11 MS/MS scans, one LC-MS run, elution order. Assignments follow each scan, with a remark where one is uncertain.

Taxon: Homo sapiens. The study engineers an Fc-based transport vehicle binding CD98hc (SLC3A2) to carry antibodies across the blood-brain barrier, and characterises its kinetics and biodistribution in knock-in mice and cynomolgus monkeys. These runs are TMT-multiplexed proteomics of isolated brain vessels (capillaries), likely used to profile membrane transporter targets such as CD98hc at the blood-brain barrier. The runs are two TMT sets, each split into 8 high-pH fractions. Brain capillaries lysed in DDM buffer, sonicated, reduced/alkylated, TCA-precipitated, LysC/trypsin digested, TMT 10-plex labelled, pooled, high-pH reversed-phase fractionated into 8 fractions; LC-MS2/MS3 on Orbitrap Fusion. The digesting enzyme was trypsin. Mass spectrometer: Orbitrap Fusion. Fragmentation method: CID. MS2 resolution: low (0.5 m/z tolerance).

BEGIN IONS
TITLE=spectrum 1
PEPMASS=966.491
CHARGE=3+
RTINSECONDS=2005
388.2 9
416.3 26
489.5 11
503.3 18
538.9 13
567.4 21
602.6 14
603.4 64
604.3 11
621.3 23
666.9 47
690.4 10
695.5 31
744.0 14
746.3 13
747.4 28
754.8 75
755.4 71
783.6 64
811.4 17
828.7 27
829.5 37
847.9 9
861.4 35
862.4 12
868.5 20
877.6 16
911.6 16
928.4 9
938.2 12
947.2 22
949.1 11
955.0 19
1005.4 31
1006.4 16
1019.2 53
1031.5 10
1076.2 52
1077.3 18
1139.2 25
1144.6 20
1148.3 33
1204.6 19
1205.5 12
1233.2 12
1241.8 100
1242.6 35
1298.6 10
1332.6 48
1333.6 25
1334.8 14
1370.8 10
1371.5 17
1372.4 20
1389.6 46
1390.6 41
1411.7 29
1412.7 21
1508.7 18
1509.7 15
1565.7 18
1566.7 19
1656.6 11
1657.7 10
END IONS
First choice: [+229.1629]-GEP[+15.9949]GPQGHAGAQGPP[+15.9949]GPP[+15.9949]GINGSP[+15.9949]GGK[+229.1629]
Estimated confidence: 0.70
Fragment annotation:
  388.2 a(2)+
  416.3 b(2)+ or y(2)-NH3+
  503.3 b(8)++
  538.9 b(9)++
  567.4 b(10)++
  603.4 y(4)+
  604.3 y(4)+ isotope
  621.3 y(11)++
  666.9 b(12)++
  690.4 y(5)+
  695.5 b(13)++
  744.0 b(14)++
  747.4 y(6)+
  754.8 y(14)++
  783.6 y(15)++
  811.4 b(6)+
  847.9 y(16)++
  861.4 y(7)+
  862.4 y(7)+ isotope
  868.5 b(7)+ or b(17)-H2O++
  877.6 b(17)++
  911.6 y(18)++
  947.2 y(19)++
  1005.4 b(8)+
  1006.4 b(8)+ isotope
  1019.2 b(20)++
  1031.5 y(9)+
  1076.2 b(21)++
  1139.2 b(23)-H2O++
  1144.6 y(10)+
  1148.3 b(23)++
  1204.6 b(11)+ or b(24)++
  1233.2 b(25)++
  1241.8 y(25)++
  1298.6 y(12)+
  1332.6 b(12)+
  1333.6 b(12)+ isotope
  1389.6 b(13)+
  1390.6 b(13)+ isotope
  1411.7 y(13)+
  1412.7 y(13)+ isotope
  1508.7 y(14)+
  1509.7 y(14)+ isotope
  1565.7 y(15)+
  1566.7 y(15)+ isotope

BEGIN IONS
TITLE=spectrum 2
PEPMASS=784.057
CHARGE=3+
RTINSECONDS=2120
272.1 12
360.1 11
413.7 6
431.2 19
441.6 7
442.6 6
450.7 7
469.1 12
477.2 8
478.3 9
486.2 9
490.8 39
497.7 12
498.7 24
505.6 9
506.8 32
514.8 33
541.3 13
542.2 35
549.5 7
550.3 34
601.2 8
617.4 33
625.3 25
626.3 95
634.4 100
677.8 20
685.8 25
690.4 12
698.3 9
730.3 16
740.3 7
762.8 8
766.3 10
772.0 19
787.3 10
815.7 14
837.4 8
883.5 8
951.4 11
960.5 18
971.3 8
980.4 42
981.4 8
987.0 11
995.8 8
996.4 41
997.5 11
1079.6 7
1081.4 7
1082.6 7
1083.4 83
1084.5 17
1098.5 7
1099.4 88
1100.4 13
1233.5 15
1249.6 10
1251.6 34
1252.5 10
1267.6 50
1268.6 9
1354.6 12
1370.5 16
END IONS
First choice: [+229.1629]-GSP[+15.9949]GADGP[+15.9949]AGAP[+15.9949]GTPGPQGIAGQR
Estimated confidence: 0.20
Next best: [+229.1629]-GSP[+15.9949]GADGPAGAP[+15.9949]GTP[+15.9949]GPQGIAGQR (prob. 0.10); [+229.1629]-GSP[+15.9949]GADGP[+15.9949]AGAPGTP[+15.9949]GPQGIAGQR (prob. 0.05)
Same sequence; the site is what is uncertain.
Fragment annotation, assuming the first:
  360.1 y(3)+
  413.7 y(8)++
  431.2 y(4)+
  450.7 b(8)++
  469.1 b(3)-H2O+
  486.2 b(9)++
  490.8 y(10)++
  514.8 b(10)++
  550.3 b(11)++
  601.2 y(6)+
  617.4 y(13)-H2O++
  626.3 y(13)++
  685.8 b(14)++
  690.4 y(15)++
  730.3 b(6)+
  762.8 b(16)++
  787.3 b(7)+
  883.5 y(9)+
  951.4 b(20)-H2O++
  960.5 b(20)++
  971.3 b(9)+
  980.4 y(10)+
  981.4 y(10)+ isotope
  987.0 b(21)-H2O++
  996.4 b(21)++
  1079.6 b(23)-H2O++
  1099.4 b(11)+
  1100.4 b(11)+ isotope
  1233.5 y(13)-H2O+
  1251.6 y(13)+
  1252.5 y(13)+ isotope
  1370.5 b(14)+

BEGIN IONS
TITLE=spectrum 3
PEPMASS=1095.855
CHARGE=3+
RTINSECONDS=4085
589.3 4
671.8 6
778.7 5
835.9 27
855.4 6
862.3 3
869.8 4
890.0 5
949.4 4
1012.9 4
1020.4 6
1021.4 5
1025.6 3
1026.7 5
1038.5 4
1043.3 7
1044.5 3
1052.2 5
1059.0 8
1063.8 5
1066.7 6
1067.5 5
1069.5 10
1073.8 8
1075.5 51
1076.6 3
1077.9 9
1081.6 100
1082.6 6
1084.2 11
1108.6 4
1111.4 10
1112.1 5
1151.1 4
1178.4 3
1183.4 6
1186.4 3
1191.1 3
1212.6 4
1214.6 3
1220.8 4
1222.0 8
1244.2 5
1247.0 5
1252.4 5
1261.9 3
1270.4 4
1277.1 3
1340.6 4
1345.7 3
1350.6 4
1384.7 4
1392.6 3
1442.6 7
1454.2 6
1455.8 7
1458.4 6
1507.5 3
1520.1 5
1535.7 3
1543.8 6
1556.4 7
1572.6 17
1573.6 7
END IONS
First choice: [+229.1629]-MELERPGGN[+0.9840]EITRGGSTSYGTGSETESPR
Estimated confidence: 0.20
Next best: [+229.1629]-MELERPGGNEITR[+0.9840]GGSTSYGTGSETESPR (prob. 0.15)
Same sequence; the site is what is uncertain.
Fragment annotation, assuming the first:
  589.3 y(5)+
  862.3 y(8)+
  1020.4 y(10)+
  1021.4 y(10)+ isotope
  1052.2 b(18)++
  1081.6 b(8)-H2O+
  1151.1 y(23)++
  1183.4 y(11)+
  1212.6 b(21)++
  1214.6 b(9)+
  1252.4 y(12)-H2O+
  1270.4 y(12)+
  1458.4 y(14)+
  1572.6 y(16)+
  1573.6 y(16)+ isotope

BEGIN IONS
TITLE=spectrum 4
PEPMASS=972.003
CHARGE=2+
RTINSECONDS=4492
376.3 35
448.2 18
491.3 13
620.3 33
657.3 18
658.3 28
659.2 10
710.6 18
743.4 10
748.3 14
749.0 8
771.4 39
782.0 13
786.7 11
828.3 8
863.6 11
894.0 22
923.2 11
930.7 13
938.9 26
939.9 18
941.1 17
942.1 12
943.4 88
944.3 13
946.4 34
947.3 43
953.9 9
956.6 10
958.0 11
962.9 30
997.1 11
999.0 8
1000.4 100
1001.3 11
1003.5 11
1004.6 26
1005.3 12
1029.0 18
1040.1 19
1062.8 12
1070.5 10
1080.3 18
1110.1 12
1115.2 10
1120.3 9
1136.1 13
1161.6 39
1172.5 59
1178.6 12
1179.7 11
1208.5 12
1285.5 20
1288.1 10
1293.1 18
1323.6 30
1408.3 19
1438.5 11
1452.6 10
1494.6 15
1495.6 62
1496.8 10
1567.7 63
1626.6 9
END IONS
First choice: [+229.1629]-SMPLIGDHQDEDK[+229.1629]
Estimated confidence: 0.99
Calculated monoisotopic mass: 1941.9872 Da
Backbone bonds with an ion: 10 of 12
Organism: Homo sapiens
Fragment annotation:
  376.3 y(1)+
  448.2 b(2)+
  491.3 y(2)+
  620.3 y(3)+
  658.3 b(4)+
  659.2 b(4)+ isotope
  743.4 a(5)+
  748.3 y(11)++
  771.4 b(5)+
  828.3 b(6)+
  943.4 b(7)+
  944.3 b(7)+ isotope
  962.9 precursor-H2O++
  1000.4 y(6)+
  1001.3 y(6)+ isotope
  1172.5 y(8)+
  1208.5 b(9)+
  1285.5 y(9)+
  1323.6 b(10)+
  1452.6 b(11)+
  1495.6 y(11)+
  1567.7 b(12)+
  1626.6 y(12)+

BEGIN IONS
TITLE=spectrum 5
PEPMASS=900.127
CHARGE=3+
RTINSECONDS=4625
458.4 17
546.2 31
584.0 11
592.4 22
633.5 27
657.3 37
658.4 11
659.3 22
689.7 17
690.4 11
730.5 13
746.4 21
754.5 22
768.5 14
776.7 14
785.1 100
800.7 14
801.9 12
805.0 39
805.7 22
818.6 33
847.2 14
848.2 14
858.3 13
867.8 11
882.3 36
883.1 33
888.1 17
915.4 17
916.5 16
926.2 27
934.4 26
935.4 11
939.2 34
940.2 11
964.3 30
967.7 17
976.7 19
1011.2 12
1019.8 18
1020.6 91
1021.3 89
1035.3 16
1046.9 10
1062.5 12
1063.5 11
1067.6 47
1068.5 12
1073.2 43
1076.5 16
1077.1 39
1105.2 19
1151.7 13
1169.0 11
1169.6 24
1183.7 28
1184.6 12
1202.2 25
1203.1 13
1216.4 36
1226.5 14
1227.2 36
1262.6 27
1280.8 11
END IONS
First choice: [+229.1629]-HETAQQLEVLEQQSTSLGQDAR with an M+1 precursor
Estimated confidence: 0.85
Calculated monoisotopic mass: 2696.3568 Da
Backbone bonds with an ion: 13 of 21
Organism: Homo sapiens
Fragment annotation:
  546.2 y(5)+
  584.0 b(8)++
  633.5 b(9)++
  659.3 y(6)+
  746.4 y(7)+
  754.5 b(11)++
  818.6 b(12)++
  882.3 b(13)++
  926.2 b(14)++
  934.4 y(9)+
  935.4 y(9)+ isotope
  976.7 b(15)++
  1062.5 y(10)+
  1067.6 b(17)-H2O++
  1076.5 b(17)++
  1105.2 b(18)++
  1169.0 b(19)++
  1226.5 b(20)++
  1262.6 b(21)++

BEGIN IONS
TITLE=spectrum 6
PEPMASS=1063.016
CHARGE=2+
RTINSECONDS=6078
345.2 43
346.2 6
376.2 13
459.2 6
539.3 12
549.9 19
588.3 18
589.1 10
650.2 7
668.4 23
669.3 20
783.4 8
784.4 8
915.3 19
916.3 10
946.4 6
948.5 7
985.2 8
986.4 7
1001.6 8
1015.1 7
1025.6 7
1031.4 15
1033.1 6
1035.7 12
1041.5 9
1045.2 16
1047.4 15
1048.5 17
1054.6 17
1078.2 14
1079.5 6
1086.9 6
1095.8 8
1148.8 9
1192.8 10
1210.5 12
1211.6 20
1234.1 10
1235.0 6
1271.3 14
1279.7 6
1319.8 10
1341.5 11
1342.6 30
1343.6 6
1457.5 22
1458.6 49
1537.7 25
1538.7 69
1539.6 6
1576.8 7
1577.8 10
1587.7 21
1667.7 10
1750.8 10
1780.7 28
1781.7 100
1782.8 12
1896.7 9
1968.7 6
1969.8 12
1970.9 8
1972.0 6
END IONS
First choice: [+229.1629]-N[+0.9840]NEPVMYTYDEYK[+229.1629]
Estimated confidence: 0.90
Next best: [+229.1629]-NN[+0.9840]EPVMYTYDEYK[+229.1629] (prob. 0.10)
Same sequence; the site is what is uncertain.
Calculated monoisotopic mass: 2124.0127 Da
Backbone bonds with an ion: 11 of 12
Organism: Homo sapiens
Fragment annotation, assuming the first:
  345.2 b(1)+
  376.2 y(1)+
  459.2 b(2)+
  539.3 y(2)+
  588.3 b(3)+
  650.2 y(3)-H2O+
  668.4 y(3)+
  783.4 y(4)+
  784.4 b(5)+
  915.3 b(6)+
  916.3 b(6)+ isotope
  946.4 y(5)+
  1047.4 y(6)+
  1210.5 y(7)+
  1341.5 y(8)+
  1342.6 b(9)+
  1343.6 b(9)+ isotope
  1457.5 b(10)+
  1537.7 y(10)+
  1780.7 y(12)+

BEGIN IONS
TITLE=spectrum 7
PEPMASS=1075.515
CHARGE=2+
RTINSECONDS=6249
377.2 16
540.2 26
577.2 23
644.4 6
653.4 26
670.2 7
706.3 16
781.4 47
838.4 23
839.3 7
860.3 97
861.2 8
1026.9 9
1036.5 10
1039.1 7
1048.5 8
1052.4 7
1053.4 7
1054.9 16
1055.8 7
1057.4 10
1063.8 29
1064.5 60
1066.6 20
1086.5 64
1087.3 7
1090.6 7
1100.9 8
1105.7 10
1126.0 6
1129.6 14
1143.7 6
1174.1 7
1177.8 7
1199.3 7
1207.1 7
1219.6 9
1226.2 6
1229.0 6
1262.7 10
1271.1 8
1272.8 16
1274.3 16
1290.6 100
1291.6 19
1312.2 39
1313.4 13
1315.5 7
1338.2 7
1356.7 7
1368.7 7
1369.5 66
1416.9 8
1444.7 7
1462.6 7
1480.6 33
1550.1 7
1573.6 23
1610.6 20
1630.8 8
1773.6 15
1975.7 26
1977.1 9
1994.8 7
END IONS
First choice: [+229.1629]-FYLQGPEPEPGQ[+0.9840]GTEDR
Estimated confidence: 0.99
Calculated monoisotopic mass: 2149.0167 Da
Backbone bonds with an ion: 11 of 16
Organism: Homo sapiens
Fragment annotation:
  377.2 b(1)+
  540.2 b(2)+
  577.2 y(5)+
  653.4 b(3)+
  706.3 y(6)+
  781.4 b(4)+
  838.4 b(5)+
  839.3 b(5)+ isotope
  860.3 y(8)+
  861.2 y(8)+ isotope
  1036.5 a(7)+
  1064.5 b(7)+
  1066.6 precursor-H2O++
  1086.5 y(10)+
  1087.3 y(10)+ isotope
  1143.7 b(8)-H2O+
  1262.7 a(9)+
  1290.6 b(9)+
  1291.6 b(9)+ isotope
  1312.2 y(12)+
  1369.5 y(13)+
  1444.7 b(11)+
  1480.6 y(14)-NH3+
  1573.6 b(12)+
  1610.6 y(15)+
  1630.8 b(13)+
  1773.6 y(16)+
  1975.7 b(16)+

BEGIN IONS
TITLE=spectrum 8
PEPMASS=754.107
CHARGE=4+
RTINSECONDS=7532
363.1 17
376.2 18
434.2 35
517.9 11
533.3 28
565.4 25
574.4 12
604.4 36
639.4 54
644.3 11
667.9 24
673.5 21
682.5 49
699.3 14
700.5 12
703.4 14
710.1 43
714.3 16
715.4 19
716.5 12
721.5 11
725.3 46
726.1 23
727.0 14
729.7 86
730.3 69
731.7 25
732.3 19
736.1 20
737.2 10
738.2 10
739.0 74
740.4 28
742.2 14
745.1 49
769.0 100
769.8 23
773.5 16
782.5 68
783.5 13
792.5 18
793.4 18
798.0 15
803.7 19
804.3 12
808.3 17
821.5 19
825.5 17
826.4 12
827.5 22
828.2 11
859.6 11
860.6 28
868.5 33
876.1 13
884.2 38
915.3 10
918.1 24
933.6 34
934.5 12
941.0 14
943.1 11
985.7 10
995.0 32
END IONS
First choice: [+229.1629]-GAGAASSTDSLDTLSN[+0.9840]GPEGC[+57.0215]MVAVATSR with an M+1 precursor
Estimated confidence: 0.90
Calculated monoisotopic mass: 3011.4015 Da
Backbone bonds with an ion: 11 of 28
Organism: Homo sapiens
Fragment annotation:
  363.1 y(3)+
  434.2 y(4)+
  533.3 y(5)+
  604.4 y(6)+
  639.4 y(12)++
  644.3 b(6)+
  703.4 y(7)+ or a(7)+
  725.3 y(14)++
  739.0 b(14)++
  769.0 y(15)++
  782.5 b(15)++
  825.5 y(16)++
  868.5 b(17)++
  876.1 y(17)++
  933.6 y(18)++

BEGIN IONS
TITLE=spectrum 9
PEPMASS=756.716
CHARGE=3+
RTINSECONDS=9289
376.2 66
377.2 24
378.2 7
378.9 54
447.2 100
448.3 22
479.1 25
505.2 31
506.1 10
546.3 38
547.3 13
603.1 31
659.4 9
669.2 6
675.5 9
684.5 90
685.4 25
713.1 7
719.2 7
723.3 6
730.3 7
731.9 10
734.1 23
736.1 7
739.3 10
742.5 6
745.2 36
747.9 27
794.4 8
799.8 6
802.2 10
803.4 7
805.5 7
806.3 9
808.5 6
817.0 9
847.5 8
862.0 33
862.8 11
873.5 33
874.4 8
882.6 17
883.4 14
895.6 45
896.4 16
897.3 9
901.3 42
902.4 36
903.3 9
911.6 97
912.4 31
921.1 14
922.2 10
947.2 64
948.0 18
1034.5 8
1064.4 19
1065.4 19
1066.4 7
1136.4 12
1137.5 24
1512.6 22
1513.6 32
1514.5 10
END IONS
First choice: FSDEPPEVYGDFEPLVAK[+229.1629]
Estimated confidence: 0.99
Calculated monoisotopic mass: 2267.1201 Da
Backbone bonds with an ion: 9 of 17
Organism: Homo sapiens
Fragment annotation:
  376.2 y(1)+
  377.2 y(1)+ isotope
  378.9 y(5)++
  447.2 y(2)+
  448.3 y(2)+ isotope
  479.1 b(4)+
  546.3 y(3)+
  547.3 y(3)+ isotope
  603.1 y(9)++
  659.4 y(4)+
  675.5 y(10)-H2O++
  684.5 y(10)++
  734.1 y(11)++
  747.9 b(13)-H2O++
  802.2 b(7)+
  805.5 b(14)++
  862.0 b(15)++
  895.6 y(14)++
  901.3 b(8)+
  911.6 b(16)++
  947.2 b(17)++
  1064.4 b(9)+
  1512.6 b(13)+

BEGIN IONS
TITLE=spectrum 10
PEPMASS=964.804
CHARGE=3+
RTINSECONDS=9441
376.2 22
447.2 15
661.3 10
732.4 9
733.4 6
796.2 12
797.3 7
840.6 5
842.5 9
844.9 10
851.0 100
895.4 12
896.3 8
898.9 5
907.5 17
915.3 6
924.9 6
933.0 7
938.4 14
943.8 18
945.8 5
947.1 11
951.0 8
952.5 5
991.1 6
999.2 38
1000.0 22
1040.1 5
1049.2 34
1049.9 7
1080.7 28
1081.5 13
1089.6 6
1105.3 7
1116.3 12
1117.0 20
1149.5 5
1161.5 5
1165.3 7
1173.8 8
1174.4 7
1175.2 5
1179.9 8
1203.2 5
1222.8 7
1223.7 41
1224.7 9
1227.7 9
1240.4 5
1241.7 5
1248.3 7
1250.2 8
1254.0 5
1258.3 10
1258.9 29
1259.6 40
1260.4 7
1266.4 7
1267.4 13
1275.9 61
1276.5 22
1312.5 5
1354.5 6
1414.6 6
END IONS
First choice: [+229.1629]-DEFTN[+0.9840]TC[+57.0215]AADSEIELAYADVAK[+229.1629]
Estimated confidence: 0.80
Fragment annotation:
  376.2 y(1)+
  447.2 y(2)+
  661.3 y(4)+
  732.4 y(5)+
  895.4 y(6)+
  896.3 y(6)+ isotope
  907.5 b(14)++
  938.4 b(6)+
  999.2 b(16)++
  1117.0 b(18)++
  1173.8 b(19)++
  1223.7 b(20)++
  1240.4 b(9)+
  1250.2 b(21)-H2O++
  1258.9 b(21)++

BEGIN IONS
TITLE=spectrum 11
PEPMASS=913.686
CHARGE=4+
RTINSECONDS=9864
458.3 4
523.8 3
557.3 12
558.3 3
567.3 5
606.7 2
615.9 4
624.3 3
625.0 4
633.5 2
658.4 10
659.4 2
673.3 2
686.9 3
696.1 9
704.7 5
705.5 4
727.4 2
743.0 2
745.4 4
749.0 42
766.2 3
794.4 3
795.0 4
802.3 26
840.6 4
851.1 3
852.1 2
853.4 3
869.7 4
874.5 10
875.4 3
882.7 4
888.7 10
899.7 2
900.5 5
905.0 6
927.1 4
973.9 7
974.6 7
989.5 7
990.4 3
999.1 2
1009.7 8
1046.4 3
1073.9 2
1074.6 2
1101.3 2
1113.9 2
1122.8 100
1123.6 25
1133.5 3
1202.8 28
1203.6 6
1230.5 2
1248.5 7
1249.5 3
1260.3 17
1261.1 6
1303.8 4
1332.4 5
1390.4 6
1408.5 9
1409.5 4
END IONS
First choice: [+229.1629]-EVVTSEDGSDC[+57.0215]PEAMDLGTLSGIGTLDGFR[+0.9840]HR
Estimated confidence: 0.25
Fragment annotation:
  458.3 b(2)+
  557.3 b(3)+
  558.3 b(3)+ isotope
  658.4 b(4)+
  659.4 b(4)+ isotope
  673.3 y(5)+
  727.4 b(5)-H2O+
  745.4 b(5)+
  749.0 y(21)+++
  794.4 y(15)++
  802.3 y(22)+++
  851.1 y(16)++
  874.5 b(6)+
  875.4 b(6)+ isotope
  888.7 y(25)+++
  973.9 y(18)++
  989.5 b(7)+
  990.4 b(7)+ isotope
  1009.7 y(19)++
  1046.4 b(8)+
  1122.8 y(21)++
  1133.5 b(9)+
  1202.8 y(22)++
  1248.5 b(10)+
  1249.5 b(10)+ isotope
  1260.3 y(23)++
  1303.8 y(24)++
  1408.5 b(11)+
  1409.5 b(11)+ isotope